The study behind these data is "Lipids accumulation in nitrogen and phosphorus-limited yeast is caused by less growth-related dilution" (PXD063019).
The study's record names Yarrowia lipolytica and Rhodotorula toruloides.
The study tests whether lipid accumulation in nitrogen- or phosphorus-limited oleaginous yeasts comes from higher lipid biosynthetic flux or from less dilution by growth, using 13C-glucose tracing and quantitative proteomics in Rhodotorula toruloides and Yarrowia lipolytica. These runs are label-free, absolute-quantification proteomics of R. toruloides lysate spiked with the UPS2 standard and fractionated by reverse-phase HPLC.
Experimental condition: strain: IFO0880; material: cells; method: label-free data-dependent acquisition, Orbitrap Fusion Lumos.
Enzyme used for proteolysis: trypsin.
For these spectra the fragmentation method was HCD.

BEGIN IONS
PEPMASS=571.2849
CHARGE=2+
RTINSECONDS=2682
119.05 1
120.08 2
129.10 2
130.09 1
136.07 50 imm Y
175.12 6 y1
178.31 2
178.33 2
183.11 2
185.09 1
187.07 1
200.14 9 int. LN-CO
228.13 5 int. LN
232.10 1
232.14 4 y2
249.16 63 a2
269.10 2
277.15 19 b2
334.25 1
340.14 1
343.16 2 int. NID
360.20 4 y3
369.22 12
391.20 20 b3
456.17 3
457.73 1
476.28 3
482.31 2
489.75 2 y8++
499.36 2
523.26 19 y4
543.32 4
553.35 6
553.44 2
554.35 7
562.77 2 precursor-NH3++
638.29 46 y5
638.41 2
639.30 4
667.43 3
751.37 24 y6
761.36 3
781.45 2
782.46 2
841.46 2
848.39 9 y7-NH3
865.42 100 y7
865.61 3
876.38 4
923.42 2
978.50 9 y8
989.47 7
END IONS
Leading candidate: YLNIDYQGR
Conf.: near certain
Theoretical neutral mass: 1140.5564 Da
Intensity explained: 80%
Termini: one end was not made by the enzyme
Order not shown by the fragments: none